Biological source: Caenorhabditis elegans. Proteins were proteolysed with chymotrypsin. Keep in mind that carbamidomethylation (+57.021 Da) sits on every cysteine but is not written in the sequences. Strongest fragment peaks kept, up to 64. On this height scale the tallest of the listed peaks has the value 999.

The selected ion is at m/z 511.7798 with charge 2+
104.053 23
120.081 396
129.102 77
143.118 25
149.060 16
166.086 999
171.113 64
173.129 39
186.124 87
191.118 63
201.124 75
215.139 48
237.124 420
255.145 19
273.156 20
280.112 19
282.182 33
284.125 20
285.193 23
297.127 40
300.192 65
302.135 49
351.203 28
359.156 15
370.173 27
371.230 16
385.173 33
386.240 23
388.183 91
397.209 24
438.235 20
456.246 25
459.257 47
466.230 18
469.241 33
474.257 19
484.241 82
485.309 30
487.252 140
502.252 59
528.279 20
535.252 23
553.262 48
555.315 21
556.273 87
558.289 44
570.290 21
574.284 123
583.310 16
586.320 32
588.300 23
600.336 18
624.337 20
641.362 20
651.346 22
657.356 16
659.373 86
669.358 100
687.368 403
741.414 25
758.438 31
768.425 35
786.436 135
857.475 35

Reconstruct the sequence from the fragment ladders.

Precursor at m/z 511.7798 and 2+, hence neutral mass 1021.545 Da.

In the b series, reading runs from the N-terminus and begins at a proton (1.007):
b2 186.124: +185.117 = tentatively G + K, order unknown
b3 273.156: +87.032 = S
b4 388.183: +115.027 = D
b5 487.252: +99.069 = V
b6 574.284: +87.032 = S
b7 687.368: +113.084 = L/I
b8 786.436: +99.068 = V
b9 857.475: +71.039 = A
(MH+ - H2O) less the final b ion: 147.07 = F

These singly charged ions give only part of the sequence: (185.117 Da)SDVSLVAF. I and L are not distinguished.

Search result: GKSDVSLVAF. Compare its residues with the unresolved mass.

- GK: calculated 185.116, observed 185.117
Total: 1021.544 Da calculated, 1021.545 Da from the precursor.

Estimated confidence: almost certain, 99%
Interpreted peaks:
y1	166.086
y2	237.124
b7	687.368
immonium F	120.081
b5	487.252
b8	786.436
b6	574.284
b7-H2O	669.358
b4	388.183
b2	186.124
b6-H2O	556.273
a7	659.373
int(SL)	201.124
int(VSL)	300.192
int(VA)	171.113
int(SDV)	302.135
a5	459.257
int(SL-CO)	173.129
b8-H2O	768.425
b9	857.475
int(VSL-H2O)	282.182
b5-H2O	469.241
a8	758.438
b4-H2O	370.173
int(VA-CO)	143.118
int(SDV-H2O)	284.125
b3	273.156
b3-H2O	255.145
int(SLVA)	371.230